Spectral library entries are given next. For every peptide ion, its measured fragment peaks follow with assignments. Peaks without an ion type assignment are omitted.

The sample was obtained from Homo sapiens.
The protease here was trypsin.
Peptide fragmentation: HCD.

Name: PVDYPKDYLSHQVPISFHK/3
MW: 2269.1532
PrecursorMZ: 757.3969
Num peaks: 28
110.072 60 Imm-H
129.103 21 y1-H2O
147.114 16 y1
169.134 59 a2
197.129 28 b2
266.161 15 y2-H2O
284.173 16 y2
312.157 64 b3
447.226 20 a4
475.220 16 b4
518.273 15 y4
546.802 6 y9++
658.321 16 b11++
710.401 8 y6-H2O
722.352 56 b12++
728.411 100 y6
751.385 7 parent-H2O+++
771.890 37 b13++
827.484 21 y7
898.485 30 y15++
898.989 44 y15++ iso1
938.517 7 y8-NH3
955.529 6 y8
971.509 8 y16-NH3++
980.016 18 y16++
1037.529 27 y17++
1092.588 6 y9
1178.581 8 b10
Posterior probability: 99%